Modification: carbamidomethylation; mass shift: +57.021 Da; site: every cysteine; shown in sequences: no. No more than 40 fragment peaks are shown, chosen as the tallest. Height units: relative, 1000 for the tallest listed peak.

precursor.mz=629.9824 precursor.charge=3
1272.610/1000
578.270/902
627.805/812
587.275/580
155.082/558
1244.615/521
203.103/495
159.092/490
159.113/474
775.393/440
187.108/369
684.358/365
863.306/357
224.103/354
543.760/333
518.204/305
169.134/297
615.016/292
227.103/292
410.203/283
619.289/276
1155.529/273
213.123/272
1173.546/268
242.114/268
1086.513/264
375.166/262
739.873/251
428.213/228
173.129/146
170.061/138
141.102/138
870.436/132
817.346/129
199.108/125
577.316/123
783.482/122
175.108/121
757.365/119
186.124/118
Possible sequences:
#1 HRNIYWTDSVPGSVSVA (confidence 0.90)
Mods: none
Calculated monoisotopic mass: 1886.9275 Da
Share of listed intensity explained: 63%
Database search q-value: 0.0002
Organism: Mus musculus
Neutral mass: 1886.925 Da
Residues the ladder does not order: H1-Y5, T7-D8, P11-S13, V14-A17
What each peak is: 684.36 is b(5), 870.44 is b(6), 1086.51 is b(8), 543.76 is b(8)++, 1173.55 is b(9), 587.28 is b(9)++, 1272.61 is b(10), 757.37 is b(13)++, 1155.53 is b(9)-H2O, 578.27 is b(9)-H2O++, 627.81 is b(10)-H2O++, 1244.62 is a(10), 155.08 is int PG, 159.11 is int SV-CO, 187.11 is int SV, 224.10 is int PGS-H2O, 242.11 is int PGS, 428.21 is int PGSVS, 159.09 is imm. W

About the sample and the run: Keep in mind that nobody digested this sample with a protease before measuring it. The mass spectrometer used for acquisition was Q Exactive.